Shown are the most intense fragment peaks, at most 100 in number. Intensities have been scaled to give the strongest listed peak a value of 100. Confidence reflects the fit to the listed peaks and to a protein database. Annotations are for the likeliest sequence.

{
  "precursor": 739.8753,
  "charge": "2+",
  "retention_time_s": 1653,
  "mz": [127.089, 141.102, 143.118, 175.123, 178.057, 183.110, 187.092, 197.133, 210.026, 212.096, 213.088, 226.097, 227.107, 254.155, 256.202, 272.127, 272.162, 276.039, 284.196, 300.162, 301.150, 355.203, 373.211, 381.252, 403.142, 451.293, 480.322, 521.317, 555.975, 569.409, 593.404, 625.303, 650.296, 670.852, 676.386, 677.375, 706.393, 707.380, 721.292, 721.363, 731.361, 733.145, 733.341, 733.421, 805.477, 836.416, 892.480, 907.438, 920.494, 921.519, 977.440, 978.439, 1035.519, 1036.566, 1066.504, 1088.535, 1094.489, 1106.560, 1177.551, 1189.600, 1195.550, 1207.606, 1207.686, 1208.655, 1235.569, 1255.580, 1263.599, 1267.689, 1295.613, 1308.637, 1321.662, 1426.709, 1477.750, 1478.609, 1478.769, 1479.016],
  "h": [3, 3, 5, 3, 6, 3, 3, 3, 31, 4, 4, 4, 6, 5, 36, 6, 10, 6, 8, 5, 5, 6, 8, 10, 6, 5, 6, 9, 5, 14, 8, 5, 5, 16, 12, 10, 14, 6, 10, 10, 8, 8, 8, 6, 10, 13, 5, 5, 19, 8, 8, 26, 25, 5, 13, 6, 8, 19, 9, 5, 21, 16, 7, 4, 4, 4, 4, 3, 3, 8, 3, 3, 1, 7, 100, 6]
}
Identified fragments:
b3 272.162
b4-18 355.203
b4 373.211
internal-TADD 403.142
y4 521.317
y6 706.393
p-17^2 731.361
y7 805.477
y8 920.494
y9 1035.519
y10-18 1088.535
y10 1106.560
y11-18 1189.600
y11 1207.606
p 1478.769
Best match: TGITADDVNAAFRK (very strong)
Calculated mass: 1477.7525 Da
Mass error: -11.1 ppm
Share of listed intensity explained: 36%
Bond coverage: 7 of 13
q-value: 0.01
Measured neutral mass: 1477.736 Da
Residues whose order the peaks leave open: T1-I3, N9-A10, A11-K14

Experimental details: Species: Oryza sativa. The study looks for proteins that interact with the chilling-tolerance protein COLD6 in rice. Chilling-treated seedlings of a COLD6ind-GFP transgenic line were used for anti-GFP co-immunoprecipitation followed by mass spectrometry to identify bound proteins. Conditions of this sample: material: seedlings; genotype: COLD6ind-GFP transgenic; treatment: chilling 4 °C; time: 1 h chilling, three-leaf stage; extract: anti-GFP immunoprecipitate. Peptides were produced with trypsin as the protease. MS/MS acquired on TripleTOF 5600.